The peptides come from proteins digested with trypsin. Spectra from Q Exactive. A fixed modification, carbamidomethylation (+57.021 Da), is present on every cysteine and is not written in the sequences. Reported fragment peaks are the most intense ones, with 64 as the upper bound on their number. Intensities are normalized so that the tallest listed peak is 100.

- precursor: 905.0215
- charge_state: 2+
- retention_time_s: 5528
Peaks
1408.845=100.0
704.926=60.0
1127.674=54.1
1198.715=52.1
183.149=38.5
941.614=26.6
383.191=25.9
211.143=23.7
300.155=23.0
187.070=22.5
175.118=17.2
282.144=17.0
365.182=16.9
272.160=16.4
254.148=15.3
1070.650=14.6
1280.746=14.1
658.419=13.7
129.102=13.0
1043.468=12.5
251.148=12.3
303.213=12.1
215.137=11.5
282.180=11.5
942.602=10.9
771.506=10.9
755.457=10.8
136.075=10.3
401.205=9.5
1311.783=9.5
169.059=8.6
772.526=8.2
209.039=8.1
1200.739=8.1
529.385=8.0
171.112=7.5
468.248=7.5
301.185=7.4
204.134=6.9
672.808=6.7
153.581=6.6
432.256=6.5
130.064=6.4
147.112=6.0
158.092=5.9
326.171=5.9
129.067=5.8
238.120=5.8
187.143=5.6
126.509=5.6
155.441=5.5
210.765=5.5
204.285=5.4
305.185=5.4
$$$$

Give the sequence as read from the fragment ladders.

The precursor, m/z 905.0215 with charge state 2+, has neutral mass 1808.028 Da.

y series, C-terminal end first, starting from the mass of water plus a proton (19.018):
y1 147.112: +128.094 = K
y2 303.213: +156.101 = R
y4 529.385: +226.172 = a gap consistent with L/I + L/I
y5 658.419: +129.034 = E
y6 771.506: +113.087 = L/I
y8 941.614: +170.108 = a gap that fits A + V, or G + L/I (order open)
y9 1070.650: +129.036 = E
y10 1127.674: +57.024 = G
y11 1198.715: +71.041 = A
y12 1311.783: +113.068 = L/I
y13 1408.845: +97.062 = P
The whole peptide (MH+) lies 400.19 above the last y ion, matching a gap (residues unknown)

The b ions, taken from the N-terminus, build up from a proton (1.007):
b? 187.070: +186.063 = a gap that fits W, or A + D, or E + G (order open)
b? 300.155: +113.085 = L/I
b? 401.205: +101.050 = T

Partial sequence: [gap 186.063]LTPLAGE[gap 170.108]LE[gap 226.172]RK. Mass does not tell L from I, so L stands for either.

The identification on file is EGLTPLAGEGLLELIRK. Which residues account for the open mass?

EG accounts for the 186.063 gap (calc. 186.064).
GL accounts for the 170.108 gap (calc. 170.106).
LI accounts for the 226.172 gap (calc. 226.168).
The peptide's calculated mass is 1808.041 Da.

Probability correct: 0.99
Ion assignments:
129.07 int(AG)
129.10 y1-H2O
147.11 y1
169.06 b2-H2O
171.11 int(GL)
183.15 int(PL-CO)
187.07 b2
187.14 int(LT-CO)
211.14 int(PL)
215.14 int(LT)
272.16 a3
282.14 b3-H2O
282.18 int(PLA)
300.16 b3
303.21 y2
383.19 b4-H2O
401.21 b4
529.39 y4
658.42 y5
704.93 y13^2+
755.46 y14^2+
771.51 y6
941.61 y8
1070.65 y9
1127.67 y10
1198.72 y11
1311.78 y12
1408.85 y13